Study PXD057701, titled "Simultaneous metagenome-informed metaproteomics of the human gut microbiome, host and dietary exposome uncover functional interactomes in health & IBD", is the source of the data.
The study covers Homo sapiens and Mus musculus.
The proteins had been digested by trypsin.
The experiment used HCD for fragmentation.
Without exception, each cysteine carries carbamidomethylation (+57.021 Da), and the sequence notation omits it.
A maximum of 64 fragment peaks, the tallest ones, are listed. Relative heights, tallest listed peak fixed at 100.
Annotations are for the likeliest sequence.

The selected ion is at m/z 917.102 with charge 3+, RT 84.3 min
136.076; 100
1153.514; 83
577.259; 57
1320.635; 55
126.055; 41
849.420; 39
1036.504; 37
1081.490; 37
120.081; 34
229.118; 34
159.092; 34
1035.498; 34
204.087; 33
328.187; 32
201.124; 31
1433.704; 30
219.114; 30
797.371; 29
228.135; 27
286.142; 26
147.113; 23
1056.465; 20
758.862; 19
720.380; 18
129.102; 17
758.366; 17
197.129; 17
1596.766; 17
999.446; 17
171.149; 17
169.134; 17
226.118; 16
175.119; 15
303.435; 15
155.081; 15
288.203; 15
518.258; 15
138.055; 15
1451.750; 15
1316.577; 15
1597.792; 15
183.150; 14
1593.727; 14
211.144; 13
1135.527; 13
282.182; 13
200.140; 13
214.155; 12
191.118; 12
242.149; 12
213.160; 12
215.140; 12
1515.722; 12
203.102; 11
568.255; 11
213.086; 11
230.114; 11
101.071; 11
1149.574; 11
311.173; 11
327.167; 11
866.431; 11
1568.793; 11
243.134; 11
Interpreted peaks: 147.113 y1 +K, 999.446 y9, 1056.465 y10 +G, 1153.514 y11 +P, 577.259 y11 2+, 1316.577 y12 +Y, 720.380 b7, 849.420 b8 +E, 1035.498 b9 +W, 518.258 b9 2+, 1320.635 b12 +IGD, 1433.704 b13 +I, 1596.766 b14 +Y, 129.102 y1-H2O, 568.255 y11-H2O 2+, 1568.793 a14, 286.142 int. IGD, 101.071 Imm-Q, 136.076 Imm-Y, 159.092 Imm-W, 1036.504 b9 M+1
Hits: {"[-17.0265]-QRPGQGLEWIGDIYPGSGSTNYNEK": "90%"}
Formula: C121H177N33O41 | Bonds covered: 9 of 24 | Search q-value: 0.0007 | Observed mass: 2748.284 Da | Residues whose order the peaks leave open: Q1-L7, I10-D12, S17-E24